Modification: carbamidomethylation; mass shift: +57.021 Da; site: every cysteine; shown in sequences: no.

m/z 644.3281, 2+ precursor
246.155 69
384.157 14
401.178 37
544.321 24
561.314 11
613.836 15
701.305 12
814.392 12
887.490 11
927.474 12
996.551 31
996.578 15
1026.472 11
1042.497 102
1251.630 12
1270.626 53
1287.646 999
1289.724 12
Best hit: REDGGWLIDAR
ID confidence: 99%
Close rivals: -
Modified residues: none; Calculated mass: 1286.6367 Da; Intensity explained: 87%; Backbone bonds with an ion: 5 of 10; Protein match: Magnesium and cobalt efflux protein corC-like protein (CCNA_00369, A0A0H3C5Q3); Organism: Caulobacter vibrioides; Measured neutral mass: 1286.642 Da
Annotated peaks: 246.155 y2; 384.157 b3-NH3; 401.178 b3; 701.305 b6; 814.392 b7; 887.490 y8; 927.474 b8; 1042.497 b9; 1287.646 prec

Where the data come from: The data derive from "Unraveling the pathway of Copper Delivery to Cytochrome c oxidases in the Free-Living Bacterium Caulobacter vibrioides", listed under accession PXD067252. The sample was sourced from Caulobacter vibrioides NA1000. The sample: strain: NA1000; material: whole cells. Proteins were digested with trypsin. Instrument = timsTOF Pro.